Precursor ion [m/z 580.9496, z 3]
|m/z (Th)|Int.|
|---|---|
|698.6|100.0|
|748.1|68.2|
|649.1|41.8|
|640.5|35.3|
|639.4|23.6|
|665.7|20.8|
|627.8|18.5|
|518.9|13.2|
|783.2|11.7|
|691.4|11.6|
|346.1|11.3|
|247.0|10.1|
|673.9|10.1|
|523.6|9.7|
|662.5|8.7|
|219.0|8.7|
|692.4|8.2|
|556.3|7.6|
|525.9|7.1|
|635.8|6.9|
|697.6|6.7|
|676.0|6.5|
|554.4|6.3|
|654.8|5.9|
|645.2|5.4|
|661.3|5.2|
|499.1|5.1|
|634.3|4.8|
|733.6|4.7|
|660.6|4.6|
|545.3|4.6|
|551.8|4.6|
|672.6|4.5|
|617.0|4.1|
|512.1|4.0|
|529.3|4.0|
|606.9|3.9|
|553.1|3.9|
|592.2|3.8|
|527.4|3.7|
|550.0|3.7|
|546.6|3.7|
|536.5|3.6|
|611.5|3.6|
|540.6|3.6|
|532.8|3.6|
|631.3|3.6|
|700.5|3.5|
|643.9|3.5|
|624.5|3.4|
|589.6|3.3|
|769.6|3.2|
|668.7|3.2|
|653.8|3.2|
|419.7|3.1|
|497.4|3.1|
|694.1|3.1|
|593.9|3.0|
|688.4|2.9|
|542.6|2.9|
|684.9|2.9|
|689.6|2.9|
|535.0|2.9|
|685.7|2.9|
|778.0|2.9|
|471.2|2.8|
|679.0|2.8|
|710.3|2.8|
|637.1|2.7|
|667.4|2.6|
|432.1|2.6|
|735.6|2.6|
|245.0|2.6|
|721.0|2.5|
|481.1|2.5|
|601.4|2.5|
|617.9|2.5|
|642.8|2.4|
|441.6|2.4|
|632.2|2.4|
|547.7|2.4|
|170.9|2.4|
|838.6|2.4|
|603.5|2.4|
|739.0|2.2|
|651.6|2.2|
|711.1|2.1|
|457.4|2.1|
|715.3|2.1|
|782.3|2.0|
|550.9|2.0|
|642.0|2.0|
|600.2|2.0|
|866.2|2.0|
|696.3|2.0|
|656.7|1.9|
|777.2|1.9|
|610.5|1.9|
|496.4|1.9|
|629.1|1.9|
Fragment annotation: y6 634.3; y7 691.4; y12++ 649.1; y13++ 698.6; y14++ 748.1; b2 247.0; b3 346.1; b6 715.3; b14++ 783.2; a2 219.0
Ranking:
* DMVVNRMGFGAMRVTG: 0.99
Mods: none | Formula: C72H121N23O21S3 | Error: +0.0 ppm | Bonds covered: 7 of 15 | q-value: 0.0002 | Protein's organism: Schizosaccharomyces pombe | Order not shown by the fragments: D1-M2, N5-R6, M7-F9, A11-V14, T15-G16

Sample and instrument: Taxon: Schizosaccharomyces pombe OY26. Conditions of this sample: strain: oy26; material: whole cell lysate; extract: in-gel digest with AspN. The digestion used Asp-N. How were the spectra acquired? On LTQ Orbitrap Elite, using CID. Fragment tolerance: 0.5 m/z.